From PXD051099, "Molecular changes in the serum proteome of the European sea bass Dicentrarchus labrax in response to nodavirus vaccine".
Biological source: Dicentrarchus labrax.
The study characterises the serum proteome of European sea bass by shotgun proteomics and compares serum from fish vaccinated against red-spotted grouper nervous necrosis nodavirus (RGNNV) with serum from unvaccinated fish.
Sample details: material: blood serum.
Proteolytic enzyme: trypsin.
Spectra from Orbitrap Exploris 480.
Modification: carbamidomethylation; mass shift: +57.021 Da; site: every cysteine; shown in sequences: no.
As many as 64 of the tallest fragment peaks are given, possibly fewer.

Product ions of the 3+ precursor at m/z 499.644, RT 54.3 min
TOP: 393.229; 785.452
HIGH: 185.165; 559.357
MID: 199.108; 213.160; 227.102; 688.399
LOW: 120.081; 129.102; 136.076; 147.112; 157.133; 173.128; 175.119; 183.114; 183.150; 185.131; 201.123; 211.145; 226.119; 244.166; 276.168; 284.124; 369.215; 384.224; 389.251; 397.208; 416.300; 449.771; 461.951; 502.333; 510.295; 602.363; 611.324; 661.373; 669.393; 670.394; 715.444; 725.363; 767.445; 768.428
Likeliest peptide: LAKDLQILADKLR - strong
PTMs: none | Theoretical neutral mass: 1495.9086 Da | Backbone bonds with an ion: 7 of 12 | Source protein: Apolipoprotein Ea (apoea, A0A8C4E134) | Residues: 97-109 | Species: Dicentrarchus labrax | Stretches of unproven order: K3-Q6, A9-D10, K11-L12
Peak annotations: {"175.119": "y1 +R", "416.300": "y3 +KL", "602.363": "y5 +AD", "715.444": "y6 +L", "461.951": "y12(3+)", "185.131": "b2 +LA", "669.393": "b6", "157.133": "a2"}